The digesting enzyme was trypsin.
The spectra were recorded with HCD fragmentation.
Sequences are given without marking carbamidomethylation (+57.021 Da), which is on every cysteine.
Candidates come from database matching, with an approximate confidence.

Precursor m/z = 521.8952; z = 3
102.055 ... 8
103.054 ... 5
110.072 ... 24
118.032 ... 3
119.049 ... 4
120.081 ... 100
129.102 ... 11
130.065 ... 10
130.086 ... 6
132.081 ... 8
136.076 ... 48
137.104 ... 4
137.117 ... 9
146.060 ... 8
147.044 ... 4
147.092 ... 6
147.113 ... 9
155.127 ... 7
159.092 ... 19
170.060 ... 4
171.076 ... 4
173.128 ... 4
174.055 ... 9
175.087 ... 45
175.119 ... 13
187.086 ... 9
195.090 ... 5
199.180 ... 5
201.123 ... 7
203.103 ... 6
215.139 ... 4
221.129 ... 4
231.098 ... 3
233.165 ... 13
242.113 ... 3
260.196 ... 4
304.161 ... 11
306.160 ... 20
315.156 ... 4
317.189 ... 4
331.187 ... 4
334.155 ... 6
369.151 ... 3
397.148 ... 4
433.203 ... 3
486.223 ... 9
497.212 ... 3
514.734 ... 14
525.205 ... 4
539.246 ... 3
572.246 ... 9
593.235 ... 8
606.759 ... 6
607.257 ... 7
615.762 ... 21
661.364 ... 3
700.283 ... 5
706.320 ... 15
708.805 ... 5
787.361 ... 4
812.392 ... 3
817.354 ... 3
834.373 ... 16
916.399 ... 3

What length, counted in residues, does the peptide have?
Residues: 12.

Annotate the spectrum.
175.119 -> y1 +R, 304.161 -> y2 +E, 433.203 -> y3 +E, 706.320 -> y5 +LC, 834.373 -> y6 +Q, 514.734 -> y8²⁺ +GH, 572.246 -> y9²⁺ +N[+0.9840], 615.762 -> y10²⁺ +S, 708.805 -> y11²⁺ +W, 334.155 -> b2 +FW, 593.235 -> b5 +SN[+0.9840]G, 486.223 -> b8²⁺ +HQL, 817.354 -> y6-NH3, 606.759 -> y10-H2O²⁺, 700.283 -> y11-NH3²⁺, 306.160 -> a2, 195.090 -> internal-GH, 397.148 -> internal-SN[+0.9840]GH, 102.055 -> imm E, 110.072 -> imm H, 120.081 -> imm F, 159.092 -> imm W, 607.257 -> y10-H2O²⁺ iso1

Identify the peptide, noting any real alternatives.
FWSN[+0.9840]GHQLCEER
Est. probability: 0.99
Other contenders: -

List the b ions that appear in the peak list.
b2, b5 and b8.